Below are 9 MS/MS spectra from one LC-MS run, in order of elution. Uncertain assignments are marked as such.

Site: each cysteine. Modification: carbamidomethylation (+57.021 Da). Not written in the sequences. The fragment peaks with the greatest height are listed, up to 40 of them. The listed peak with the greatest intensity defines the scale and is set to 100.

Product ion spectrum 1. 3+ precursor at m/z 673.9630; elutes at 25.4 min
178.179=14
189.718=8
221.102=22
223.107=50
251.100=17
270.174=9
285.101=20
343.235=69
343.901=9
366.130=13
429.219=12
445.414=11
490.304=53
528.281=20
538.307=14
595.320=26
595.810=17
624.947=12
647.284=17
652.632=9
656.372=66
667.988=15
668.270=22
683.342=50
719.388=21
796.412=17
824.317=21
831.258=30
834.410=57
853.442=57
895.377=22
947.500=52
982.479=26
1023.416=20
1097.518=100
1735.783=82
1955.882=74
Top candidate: M(ox)HDSDNN(deam)NKLDGCELIK [65%]; else M(ox)HDSDN(deam)NNKLDGCELIK [15%]
The fragments leave the site open.
Measured neutral mass: 2018.867 Da
Annotated peaks for the leading candidate:
285.101: b2+
538.307: y9++
595.320: y10++
652.632: precursor-CH4SO+++
719.388: y6+
824.317: b14++
831.258: b7+
834.410: y7+
947.500: y8+
1735.783: y15+

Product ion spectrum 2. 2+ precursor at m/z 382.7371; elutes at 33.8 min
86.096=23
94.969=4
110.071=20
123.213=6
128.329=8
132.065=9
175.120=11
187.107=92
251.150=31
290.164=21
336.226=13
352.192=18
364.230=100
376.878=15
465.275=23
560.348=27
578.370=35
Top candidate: no reliable match
Measured neutral mass: 763.460 Da

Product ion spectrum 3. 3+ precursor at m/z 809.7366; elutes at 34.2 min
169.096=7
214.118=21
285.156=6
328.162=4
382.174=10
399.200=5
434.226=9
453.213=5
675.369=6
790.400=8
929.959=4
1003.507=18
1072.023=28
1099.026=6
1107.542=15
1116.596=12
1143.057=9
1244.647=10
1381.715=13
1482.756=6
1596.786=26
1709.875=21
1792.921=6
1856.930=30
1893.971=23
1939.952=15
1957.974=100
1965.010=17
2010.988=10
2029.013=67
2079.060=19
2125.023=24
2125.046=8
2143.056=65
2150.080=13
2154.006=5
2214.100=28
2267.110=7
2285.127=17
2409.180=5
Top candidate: AAAANATM(ox)INTHQINVDQISAEK [99%]
Precursor error: +0.8 ppm
Bonds covered: 16 of 22
Species: Drosophila melanogaster
Measured neutral mass: 2426.188 Da
Cleavage: one end was not made by the enzyme
Residues whose order the peaks leave open: N15-V16, Q18-I19, S20-K23
Annotated peaks:
214.118: b3+
285.156: b4+
328.162: int AAAN
382.174: b5-NH3+
399.200: b5+
434.226: y4+
453.213: b6-NH3+
675.369: y6+
790.400: y7+
1003.507: y9+
1072.023: y19++
1099.026: y20-NH3++
1107.542: y20++
1116.596: y10+
1143.057: y21++
1244.647: y11+
1381.715: y12+
1482.756: y13+
1596.786: y14+
1709.875: y15+
1792.921: y16-CH4SO+
1856.930: y16+
1893.971: y17-CH4SO+
1939.952: y17-H2O+
1957.974: y17+
1965.010: y18-CH4SO+
2010.988: y18-H2O+
2029.013: y18+
2079.060: y19-CH4SO+
2125.023: y19-H2O+
2143.056: y19+
2150.080: y20-CH4SO+
2214.100: y20+
2267.110: y21-H2O+
2285.127: y21+

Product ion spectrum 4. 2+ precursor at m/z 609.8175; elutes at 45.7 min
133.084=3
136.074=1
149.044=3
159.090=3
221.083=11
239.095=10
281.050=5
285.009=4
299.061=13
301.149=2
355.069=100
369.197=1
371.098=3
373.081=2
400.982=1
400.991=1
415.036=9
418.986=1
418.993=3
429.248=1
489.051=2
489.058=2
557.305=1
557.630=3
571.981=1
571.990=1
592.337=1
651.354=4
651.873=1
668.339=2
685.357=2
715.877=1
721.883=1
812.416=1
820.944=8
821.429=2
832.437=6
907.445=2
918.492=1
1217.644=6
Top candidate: LSWFQQKPGQ [90%]
Precursor error: +0.9 ppm
Bonds covered: 5 of 9
Measured neutral mass: 1217.620 Da
Cleavage: one end was not made by the enzyme
Residues whose order the peaks leave open: L1-W3, P8-Q10
Annotated peaks:
159.090: imm. W
301.149: y3+
369.197: b3-H2O+
429.248: y4+
557.305: y5+
668.339: y6-NH3+
685.357: y6+
832.437: y7+
918.492: b7+

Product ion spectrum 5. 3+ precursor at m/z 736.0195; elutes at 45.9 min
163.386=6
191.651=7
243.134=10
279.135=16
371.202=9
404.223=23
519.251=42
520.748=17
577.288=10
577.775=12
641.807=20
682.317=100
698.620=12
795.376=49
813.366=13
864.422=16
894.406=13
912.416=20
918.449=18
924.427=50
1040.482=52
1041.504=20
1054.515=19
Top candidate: DVVHQM(ox)SVQLEELYN(deam)GATR [90%]
Precursor error: -0.2 ppm
Bonds covered: 8 of 18
Species: Drosophila melanogaster
Measured neutral mass: 2205.037 Da
Residues whose order the peaks leave open: D1-S7, E12-L13, G16-R19
Annotated peaks:
243.134: int LE
404.223: y4+
519.251: y5+
520.748: b9++
577.288: b10++
641.807: b11++
682.317: y6+
813.366: b7+
894.406: b8-H2O+
912.416: b8+
924.427: y8+
1040.482: b9+

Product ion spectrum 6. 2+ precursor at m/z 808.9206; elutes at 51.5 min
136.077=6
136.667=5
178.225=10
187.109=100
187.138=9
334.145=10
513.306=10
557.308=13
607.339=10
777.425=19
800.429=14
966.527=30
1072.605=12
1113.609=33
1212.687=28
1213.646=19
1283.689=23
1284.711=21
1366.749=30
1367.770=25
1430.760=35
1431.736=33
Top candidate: KLVGDPNLEFVAM(ox)PA [90%]
Precursor error: -0.8 ppm
Bonds covered: 6 of 14
Species: Drosophila melanogaster
Measured neutral mass: 1615.827 Da
Cleavage: one end was not made by the enzyme
Residues whose order the peaks leave open: K1-D5, P6-E9, P14-A15
Annotated peaks:
187.109: y2+
334.145: y3+
513.306: b5+
557.308: b10++
800.429: precursor-NH3++
966.527: b9+
1113.609: b10+
1212.687: b11+
1283.689: b12+
1366.749: b13-CH4SO+
1430.760: b13+

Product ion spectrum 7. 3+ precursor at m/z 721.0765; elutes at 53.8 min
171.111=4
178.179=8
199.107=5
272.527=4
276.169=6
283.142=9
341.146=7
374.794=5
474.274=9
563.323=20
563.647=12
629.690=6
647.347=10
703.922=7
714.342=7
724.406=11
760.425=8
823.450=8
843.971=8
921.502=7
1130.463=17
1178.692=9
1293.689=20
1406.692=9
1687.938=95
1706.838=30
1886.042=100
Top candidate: FKPTPALLN(deam)GQAVVHLGLER [70%]; else FKPTPALLNGQ(deam)AVVHLGLER [10%]
The fragments leave the site open.
Measured neutral mass: 2160.208 Da
Annotated peaks for the leading candidate:
171.111: int AV
199.107: int PT
276.169: b2+
474.274: b4+
647.347: y12++
724.406: y6+
760.425: y14++
1293.689: y12+
1687.938: b16+
1886.042: y18+

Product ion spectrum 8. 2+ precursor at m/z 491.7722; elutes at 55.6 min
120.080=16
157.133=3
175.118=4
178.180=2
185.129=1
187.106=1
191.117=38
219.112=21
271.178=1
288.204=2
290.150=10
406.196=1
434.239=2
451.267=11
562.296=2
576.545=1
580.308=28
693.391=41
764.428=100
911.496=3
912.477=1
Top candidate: AFALEYLR [99%]
Precursor error: +1.5 ppm
Bonds covered: 7 of 7
Species: Drosophila melanogaster
Measured neutral mass: 981.530 Da
Cleavage: one end was not made by the enzyme
Residues whose order the peaks leave open: none
Annotated peaks:
120.080: imm. F
157.133: int AL-CO
175.118: y1+
185.129: int AL
191.117: a2+
219.112: b2+
271.178: y2-NH3+
288.204: y2+
290.150: b3+
406.196: int LEY
434.239: y3-NH3+
451.267: y3+
562.296: y4-H2O+
580.308: y4+
693.391: y5+
764.428: y6+
911.496: y7+

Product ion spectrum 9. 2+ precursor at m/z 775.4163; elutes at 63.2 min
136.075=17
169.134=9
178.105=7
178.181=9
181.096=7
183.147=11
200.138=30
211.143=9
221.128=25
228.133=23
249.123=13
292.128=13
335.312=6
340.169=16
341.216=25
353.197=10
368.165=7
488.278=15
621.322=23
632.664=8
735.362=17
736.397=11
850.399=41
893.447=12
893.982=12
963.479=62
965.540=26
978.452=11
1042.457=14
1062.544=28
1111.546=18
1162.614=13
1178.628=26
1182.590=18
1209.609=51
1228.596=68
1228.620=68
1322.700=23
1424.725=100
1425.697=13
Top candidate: NILFVIN(deam)NPDVYK [95%]
Precursor error: -0.5 ppm
Bonds covered: 7 of 12
Species: Drosophila melanogaster
Measured neutral mass: 1548.818 Da
Residues whose order the peaks leave open: N1-I2, P9-K13
Annotated peaks:
136.075: imm. Y
200.138: a2+
228.133: b2+
341.216: b3+
488.278: b4+
621.322: y5+
735.362: y6+
850.399: y7+
963.479: y8+
1062.544: y9+
1209.609: y10+
1322.700: y11+

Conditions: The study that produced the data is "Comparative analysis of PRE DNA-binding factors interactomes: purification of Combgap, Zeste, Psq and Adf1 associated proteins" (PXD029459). The sample comes from Drosophila melanogaster. Affinity purification coupled to mass spectrometry was used to identify proteins associated with four Polycomb Response Element DNA-binding factors (Combgap, Psq, Zeste and Adf1) in Drosophila. Nuclear extracts from S2 cells were immunoprecipitated with polyclonal antibodies against each factor or with non-immune rabbit IgG as a control, each in triplicate. The sample: strain: S2 cells; material: nuclear extract; extract: immunoprecipitation eluate. Protease used: trypsin. The data come from Orbitrap Fusion Lumos.